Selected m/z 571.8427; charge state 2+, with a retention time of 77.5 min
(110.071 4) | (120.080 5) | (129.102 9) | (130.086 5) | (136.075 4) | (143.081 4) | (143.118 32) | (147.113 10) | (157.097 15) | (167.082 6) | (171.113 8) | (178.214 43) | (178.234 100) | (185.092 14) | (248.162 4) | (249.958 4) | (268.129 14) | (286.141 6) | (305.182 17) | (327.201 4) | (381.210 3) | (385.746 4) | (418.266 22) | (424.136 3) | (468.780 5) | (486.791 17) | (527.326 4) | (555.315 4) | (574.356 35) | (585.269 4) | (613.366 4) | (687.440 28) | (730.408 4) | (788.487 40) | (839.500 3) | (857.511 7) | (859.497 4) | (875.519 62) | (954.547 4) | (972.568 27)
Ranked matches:
  GIPSTLGVLGTK [0.99]
Precursor mass error: +0.2 ppm
Cleavages seen: 9 of 11
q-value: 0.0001
Residues the ladder does not order: G1-I2, G7-V8
Fragment matches: y9 at 875.52, y8 at 788.49, y6 at 574.36, a2 at 143.12, y7 at 687.44, y10 at 972.57, y4 at 418.27, y10++ at 486.79, y3 at 305.18, internal GV at 157.10, internal PST-H2O at 268.13, internal PS at 185.09, y1 at 147.11, y1-H2O at 129.10, b2 at 171.11, y9-H2O at 857.51, internal PST at 286.14, internal PS-H2O at 167.08, y1-NH3 at 130.09, internal PSTLGV at 555.32, y8-H2O++ at 385.75, y2 at 248.16, internal GVLG at 327.20

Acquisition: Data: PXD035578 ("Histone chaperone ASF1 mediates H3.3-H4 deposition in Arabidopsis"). Sample from Arabidopsis thaliana. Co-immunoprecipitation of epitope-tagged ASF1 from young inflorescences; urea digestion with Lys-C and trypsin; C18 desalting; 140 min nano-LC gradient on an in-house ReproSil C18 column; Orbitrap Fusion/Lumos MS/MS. Sample details: strain: Col-0; method: IP-MS, 140 min gradient, Orbitrap. Cleavage enzyme: trypsin. Fragmentation by HCD.